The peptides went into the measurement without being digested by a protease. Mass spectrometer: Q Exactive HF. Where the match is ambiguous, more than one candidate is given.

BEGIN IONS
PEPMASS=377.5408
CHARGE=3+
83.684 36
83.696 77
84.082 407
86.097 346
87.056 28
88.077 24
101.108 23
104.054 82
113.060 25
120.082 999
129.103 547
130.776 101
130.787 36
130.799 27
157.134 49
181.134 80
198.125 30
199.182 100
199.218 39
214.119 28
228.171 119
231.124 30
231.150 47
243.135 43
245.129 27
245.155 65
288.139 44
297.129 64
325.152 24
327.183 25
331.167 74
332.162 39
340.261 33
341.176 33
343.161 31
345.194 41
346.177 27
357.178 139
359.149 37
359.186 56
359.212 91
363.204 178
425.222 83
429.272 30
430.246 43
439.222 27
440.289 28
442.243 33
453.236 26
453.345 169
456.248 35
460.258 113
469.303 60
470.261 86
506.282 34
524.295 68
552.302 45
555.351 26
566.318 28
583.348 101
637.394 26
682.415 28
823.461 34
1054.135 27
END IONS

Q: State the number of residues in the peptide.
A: It contains 9 residues.

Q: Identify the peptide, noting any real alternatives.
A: KSFPFVKMF (prob. 99%)

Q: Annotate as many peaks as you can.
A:
84.082	Imm-K-NH3
101.108	a(1)
104.054	Imm-M
120.082	Imm-F
198.125	b(2)-H2O
297.129	y(2)
332.162	internal-SFP
345.194	b(3)-H2O
346.177	b(3)-NH3
359.212	internal-VKM
363.204	b(3)
425.222	y(3)
442.243	b(4)-H2O
460.258	b(4)
506.282	y(4)-H2O
524.295	y(4)

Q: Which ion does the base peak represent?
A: The signal at m/z 120.082 is annotated Imm-F: the immonium ion of phenylalanine.

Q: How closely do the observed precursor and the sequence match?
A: The calculated m/z equals 377.5404; accordingly, the error equals +1.0 ppm.

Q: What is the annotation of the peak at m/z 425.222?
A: m/z 425.222 corresponds to y(3), i.e. the last 3 residues (KMF), charge 1+.